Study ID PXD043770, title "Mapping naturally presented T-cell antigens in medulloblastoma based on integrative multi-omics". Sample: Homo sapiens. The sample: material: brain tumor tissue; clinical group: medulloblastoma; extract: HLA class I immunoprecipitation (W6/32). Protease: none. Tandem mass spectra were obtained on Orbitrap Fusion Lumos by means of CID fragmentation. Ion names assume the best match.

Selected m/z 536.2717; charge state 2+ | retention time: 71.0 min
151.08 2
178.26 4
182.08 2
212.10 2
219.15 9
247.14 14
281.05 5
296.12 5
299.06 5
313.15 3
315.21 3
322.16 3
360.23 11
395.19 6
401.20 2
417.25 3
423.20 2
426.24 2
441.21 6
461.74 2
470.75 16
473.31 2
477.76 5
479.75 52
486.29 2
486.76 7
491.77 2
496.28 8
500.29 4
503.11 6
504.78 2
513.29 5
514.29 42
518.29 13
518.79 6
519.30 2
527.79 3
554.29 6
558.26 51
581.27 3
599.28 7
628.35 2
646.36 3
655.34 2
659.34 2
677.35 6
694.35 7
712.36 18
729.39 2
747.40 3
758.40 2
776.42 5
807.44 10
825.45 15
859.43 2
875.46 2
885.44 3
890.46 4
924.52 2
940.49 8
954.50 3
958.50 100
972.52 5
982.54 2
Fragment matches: y1 at 182.08 | y2 at 296.12 | y3 at 395.19 | y4 at 558.26 | y7 at 885.44 | b4 at 401.20 | b5 at 514.29 | b6 at 677.35 | b7 at 776.42 | b8 at 890.46 | b5-H2O at 496.28 | b6-H2O at 659.34 | a5 at 486.29
Rank 1: SVVDIYVNY 99%
Mods: none; Formula: C50H74N10O16; Explained intensity: 25%; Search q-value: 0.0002; Source protein: Brefeldin A-inhibited guanine nucleotide-exchange protein 1 (ARFGEF1, Q9Y6D6); Protein's organism: Homo sapiens; Order not shown by the fragments: S1-V2, V3-D4